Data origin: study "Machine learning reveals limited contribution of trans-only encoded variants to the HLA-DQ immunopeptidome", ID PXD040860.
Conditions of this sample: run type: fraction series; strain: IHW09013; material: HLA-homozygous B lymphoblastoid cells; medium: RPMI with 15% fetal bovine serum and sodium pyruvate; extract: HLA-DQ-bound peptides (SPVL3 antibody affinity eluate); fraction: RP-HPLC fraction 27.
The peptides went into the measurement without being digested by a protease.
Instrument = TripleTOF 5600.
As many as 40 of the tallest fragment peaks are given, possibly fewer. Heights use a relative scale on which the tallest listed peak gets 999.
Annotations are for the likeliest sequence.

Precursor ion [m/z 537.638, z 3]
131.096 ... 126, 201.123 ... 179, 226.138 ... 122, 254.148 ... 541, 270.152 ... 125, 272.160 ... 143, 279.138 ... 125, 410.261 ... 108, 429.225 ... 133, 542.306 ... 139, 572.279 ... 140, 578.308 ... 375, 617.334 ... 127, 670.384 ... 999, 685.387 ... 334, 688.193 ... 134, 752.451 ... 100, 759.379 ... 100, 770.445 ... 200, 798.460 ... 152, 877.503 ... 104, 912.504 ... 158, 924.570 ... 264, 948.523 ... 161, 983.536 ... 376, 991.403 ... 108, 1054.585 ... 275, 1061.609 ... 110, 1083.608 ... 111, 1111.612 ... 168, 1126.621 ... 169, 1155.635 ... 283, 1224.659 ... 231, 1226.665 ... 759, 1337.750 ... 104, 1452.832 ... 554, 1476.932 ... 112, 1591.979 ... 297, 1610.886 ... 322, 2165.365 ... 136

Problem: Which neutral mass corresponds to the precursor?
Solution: Computed: 1609.892 Da. Method: (m/z − 1.00728) × 3.

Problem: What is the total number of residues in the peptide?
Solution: Residue count: 15.

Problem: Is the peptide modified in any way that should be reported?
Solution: Nope.

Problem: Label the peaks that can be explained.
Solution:
- y2 +YP, 279.138
- y4 +RH, 572.279
- y5 +L, 685.387
- y6 +L, 798.460
- y7 +N, 912.504
- y8 +A, 983.536
- y9 +A, 1054.585
- y10 +T, 1155.635
- y10 2+, 578.308
- y11 +A, 1226.665
- y12 2+ +L, 670.384
- y13 +I, 1452.832
- y14 2+ +S, 770.445
- b3 +ASI, 272.160
- b3-H2O, 254.148
- precursor, 1610.886
- int(SI), 201.123

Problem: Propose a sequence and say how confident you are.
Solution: ASILATAANLLRHYP
Assignment confidence: firm
Alternative assignments: none

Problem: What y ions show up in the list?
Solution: y2, y4, y5, y6, y7, y8, y9, y10, y11, y12, y13 and y14.

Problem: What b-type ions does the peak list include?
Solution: b3.

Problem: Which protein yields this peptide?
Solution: Transmembrane protein 127 (TMEM127, O75204), residues 186 to 200.